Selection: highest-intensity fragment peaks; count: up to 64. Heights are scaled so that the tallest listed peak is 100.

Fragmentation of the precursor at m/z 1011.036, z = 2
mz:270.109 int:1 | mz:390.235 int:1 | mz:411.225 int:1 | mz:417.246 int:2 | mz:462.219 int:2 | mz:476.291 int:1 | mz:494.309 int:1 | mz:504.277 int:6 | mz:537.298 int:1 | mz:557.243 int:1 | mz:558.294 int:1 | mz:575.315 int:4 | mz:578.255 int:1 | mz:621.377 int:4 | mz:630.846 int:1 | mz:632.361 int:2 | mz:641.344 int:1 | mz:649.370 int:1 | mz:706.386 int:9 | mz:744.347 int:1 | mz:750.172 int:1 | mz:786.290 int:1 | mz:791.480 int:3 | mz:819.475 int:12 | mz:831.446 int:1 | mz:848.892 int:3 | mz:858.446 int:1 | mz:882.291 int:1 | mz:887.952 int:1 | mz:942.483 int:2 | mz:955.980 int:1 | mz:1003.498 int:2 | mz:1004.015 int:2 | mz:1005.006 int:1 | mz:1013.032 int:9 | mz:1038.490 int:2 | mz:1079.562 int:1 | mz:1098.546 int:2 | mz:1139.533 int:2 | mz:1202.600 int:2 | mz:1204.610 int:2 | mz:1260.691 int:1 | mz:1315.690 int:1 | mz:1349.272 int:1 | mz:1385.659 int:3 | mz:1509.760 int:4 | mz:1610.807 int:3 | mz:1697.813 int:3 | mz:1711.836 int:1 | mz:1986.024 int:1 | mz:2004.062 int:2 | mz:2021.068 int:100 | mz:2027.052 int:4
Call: [Delta:H(2)C(2)]-LAVTTHGLPC[Carbamidomethyl]LAWASAQAK
Confidence in the match: more likely than not, 80%
Could also be: other - less likely, 20%
Explained peaks: 417.246 y4, 504.277 y5, 558.294 y6-NH3, 575.315 y6, 621.377 a6, 630.846 b12^2+, 649.370 b6, 706.386 b7, 791.480 a8, 819.475 b8, 1202.600 y11, 1260.691 b12, 1315.690 y12, 1509.760 y14, 1610.807 y15, 1711.836 y16, 2021.068 p

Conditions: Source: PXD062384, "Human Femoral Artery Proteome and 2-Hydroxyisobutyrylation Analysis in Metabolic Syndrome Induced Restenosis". Sample from Homo sapiens. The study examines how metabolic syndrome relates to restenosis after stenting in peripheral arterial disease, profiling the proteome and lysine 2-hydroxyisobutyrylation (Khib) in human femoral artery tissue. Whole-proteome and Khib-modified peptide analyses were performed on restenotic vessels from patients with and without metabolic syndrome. The peptides come from proteins digested with trypsin. The experiment used timsTOF Pro as its mass spectrometer. Fragments with a clear isotope pattern were recalculated as singly charged ions.